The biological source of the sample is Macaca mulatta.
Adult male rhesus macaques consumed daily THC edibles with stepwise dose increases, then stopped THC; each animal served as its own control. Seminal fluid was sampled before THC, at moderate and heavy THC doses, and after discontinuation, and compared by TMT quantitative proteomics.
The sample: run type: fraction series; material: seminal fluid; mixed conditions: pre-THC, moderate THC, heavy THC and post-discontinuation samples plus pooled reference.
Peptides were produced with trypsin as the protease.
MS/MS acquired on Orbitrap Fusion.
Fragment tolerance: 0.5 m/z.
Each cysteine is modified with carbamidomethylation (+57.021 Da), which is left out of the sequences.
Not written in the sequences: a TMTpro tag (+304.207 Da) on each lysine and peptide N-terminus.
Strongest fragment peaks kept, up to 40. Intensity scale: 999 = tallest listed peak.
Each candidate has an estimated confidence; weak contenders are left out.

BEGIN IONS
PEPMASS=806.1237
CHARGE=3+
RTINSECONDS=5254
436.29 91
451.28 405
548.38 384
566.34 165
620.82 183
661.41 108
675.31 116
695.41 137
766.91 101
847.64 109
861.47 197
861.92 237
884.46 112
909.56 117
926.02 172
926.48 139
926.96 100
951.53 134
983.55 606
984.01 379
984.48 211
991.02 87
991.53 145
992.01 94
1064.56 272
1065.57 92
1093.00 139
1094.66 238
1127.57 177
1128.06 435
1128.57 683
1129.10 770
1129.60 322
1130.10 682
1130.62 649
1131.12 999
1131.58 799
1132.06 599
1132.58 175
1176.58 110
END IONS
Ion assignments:
ion	m/z
b1	436.29
y1	451.28
y2	566.34
y5^2	620.82
y11^3	661.41
y3	695.41
y7^2	766.91
b9^2	861.92
b5	884.46
y10^2	909.56
b10^2	926.02
b11^2	983.55
y11^2	991.53
y4	1127.57
b7	1176.58
Proposed sequence: MYATIYELKEDK
Conf.: 0.99
Alternatives: none in contention
Molecular formula: C92[13C]21H181N17[15N]6O31S | Calculated mass: 2415.3541 Da | Error: -2.0 ppm | Backbone bonds with an ion: 8 of 11 | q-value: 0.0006 | Order not shown by the fragments: A3-I5, Y6-E7